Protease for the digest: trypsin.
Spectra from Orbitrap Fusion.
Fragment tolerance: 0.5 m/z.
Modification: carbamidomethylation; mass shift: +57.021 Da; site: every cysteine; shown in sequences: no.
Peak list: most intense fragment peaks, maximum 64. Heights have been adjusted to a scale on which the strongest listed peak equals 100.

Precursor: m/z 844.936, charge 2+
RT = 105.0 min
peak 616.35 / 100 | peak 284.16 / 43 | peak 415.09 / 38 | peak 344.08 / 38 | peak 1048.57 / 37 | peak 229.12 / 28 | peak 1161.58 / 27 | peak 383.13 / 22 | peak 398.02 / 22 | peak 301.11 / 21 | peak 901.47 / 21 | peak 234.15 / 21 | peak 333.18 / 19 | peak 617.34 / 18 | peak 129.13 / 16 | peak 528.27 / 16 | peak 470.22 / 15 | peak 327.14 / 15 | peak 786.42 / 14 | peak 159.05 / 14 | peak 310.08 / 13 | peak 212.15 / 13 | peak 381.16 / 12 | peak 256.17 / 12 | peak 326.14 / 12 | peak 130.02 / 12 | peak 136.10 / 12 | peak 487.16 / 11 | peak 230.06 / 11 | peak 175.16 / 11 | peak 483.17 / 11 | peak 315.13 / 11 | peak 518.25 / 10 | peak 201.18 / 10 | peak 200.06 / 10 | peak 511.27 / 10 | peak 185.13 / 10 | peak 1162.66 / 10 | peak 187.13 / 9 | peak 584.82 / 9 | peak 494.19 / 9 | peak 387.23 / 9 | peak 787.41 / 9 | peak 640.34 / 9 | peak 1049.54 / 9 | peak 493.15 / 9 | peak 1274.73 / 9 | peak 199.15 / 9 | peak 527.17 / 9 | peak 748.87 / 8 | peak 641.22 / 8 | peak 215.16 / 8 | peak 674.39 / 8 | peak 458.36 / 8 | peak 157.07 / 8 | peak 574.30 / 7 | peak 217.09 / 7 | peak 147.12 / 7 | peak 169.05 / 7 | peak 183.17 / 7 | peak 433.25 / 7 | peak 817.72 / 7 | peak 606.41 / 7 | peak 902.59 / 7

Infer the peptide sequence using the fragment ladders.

Precursor: m/z 844.936; charge: 2+; neutral mass: 1687.857 Da.

Series: y; read from: C-terminus; start: water plus a proton (19.018):
y1 147.12: +128.10 = K/Q
y2 234.15: +87.03 = S
y3 333.18: +99.03 = V
y5 616.35: +283.17 = maybe P + W; order not shown
y7 786.42: +170.07 = maybe A + V, or G + L/I; order not shown
y8 901.47: +115.05 = D
y9 1048.57: +147.10 = F
y10 1161.58: +113.01 = L/I
y11 1274.73: +113.15 = L/I
Whole peptide (MH+) minus the last y ion: 414.13 = an open gap

b series, N-terminal residue first, counted from a proton (1.007):
b2 229.12: +228.11 = maybe D + L/I, or E + V, or M + P, or N + N; order not shown
b3 344.08: +114.96 = D
b4 415.09: +71.01 = A
b5 528.27: +113.18 = L/I

Putting the steps together: [gap 228.11]DALLFD[gap 170.07][gap 283.17]VS(K/Q). This is not a full sequence. Leu and Ile weigh the same, so both are written L.

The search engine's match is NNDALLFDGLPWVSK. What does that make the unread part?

228.11 Da is NN, whose residues add up to 228.086.
170.07 Da is GL, whose residues add up to 170.106.
283.17 Da is PW, whose residues add up to 283.132.
The whole peptide comes to 1687.857 Da, against 1687.857 measured.

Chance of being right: 0.99
Annotation: y1-H2O 129.13; y1 147.12; imm(W) 159.05; a2 201.18; b2-NH3 212.15; y2-NH3 217.09; b2 229.12; y2 234.15; b3-H2O 326.14; b3-NH3 327.14; y3 333.18; b3 344.08; a4 387.23; b4 415.09; b5-NH3 511.27; b5 528.27; y5 616.35; y5 M+1 617.34; y7 786.42; y7 M+1 787.41; y8 901.47; y8 M+1 902.59; y9 1048.57; y9 M+1 1049.54; y10 1161.58; y10 M+1 1162.66; y11 1274.73